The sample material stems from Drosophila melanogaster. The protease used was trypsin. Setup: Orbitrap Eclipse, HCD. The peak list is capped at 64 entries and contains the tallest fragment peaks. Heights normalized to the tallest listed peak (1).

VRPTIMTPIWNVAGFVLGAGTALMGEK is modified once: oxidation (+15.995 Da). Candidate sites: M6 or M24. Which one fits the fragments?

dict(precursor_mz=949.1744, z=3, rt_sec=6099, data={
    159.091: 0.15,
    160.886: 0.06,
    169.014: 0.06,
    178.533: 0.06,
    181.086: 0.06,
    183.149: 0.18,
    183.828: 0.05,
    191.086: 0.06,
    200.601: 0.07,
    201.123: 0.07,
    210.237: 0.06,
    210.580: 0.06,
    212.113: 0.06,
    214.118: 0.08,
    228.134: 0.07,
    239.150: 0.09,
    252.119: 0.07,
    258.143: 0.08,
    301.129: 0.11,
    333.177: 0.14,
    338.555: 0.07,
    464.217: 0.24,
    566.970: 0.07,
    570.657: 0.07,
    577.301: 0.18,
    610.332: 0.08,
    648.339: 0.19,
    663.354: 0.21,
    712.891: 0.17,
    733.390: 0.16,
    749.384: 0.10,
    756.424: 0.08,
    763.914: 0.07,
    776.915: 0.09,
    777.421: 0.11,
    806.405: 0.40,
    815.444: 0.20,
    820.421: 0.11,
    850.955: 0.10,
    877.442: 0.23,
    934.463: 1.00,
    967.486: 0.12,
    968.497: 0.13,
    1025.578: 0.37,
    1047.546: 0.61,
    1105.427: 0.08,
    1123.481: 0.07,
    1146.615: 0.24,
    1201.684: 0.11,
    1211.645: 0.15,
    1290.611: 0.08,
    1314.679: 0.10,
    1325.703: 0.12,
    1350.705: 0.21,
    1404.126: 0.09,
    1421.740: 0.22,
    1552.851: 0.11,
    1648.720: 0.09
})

y8 at 806.405, y10 at 934.463 and y11 at 1047.546 can be explained by M6 but not by M24. Localized to M6: VRPTIM[Oxidation]TPIWNVAGFVLGAGTALMGEK.

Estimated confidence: 99%
Ions assigned:
mz,ion
159.091,Imm-W
214.118,internal NV
228.134,internal VAG
239.150,b2-17
258.143,y2-18
301.129,internal WN
333.177,y3
464.217,y4
577.301,y5
610.332,internal PIWNV
648.339,y6
663.354,b11^2+
712.891,b12^2+
749.384,y7
776.915,b14^2+
777.421,b14^2+ isotope
806.405,y8
815.444,b7
877.442,y9
934.463,y10
1025.578,b9
1047.546,y11
1146.615,y12
1211.645,b10
1325.703,b11
1350.705,y14
1421.740,y15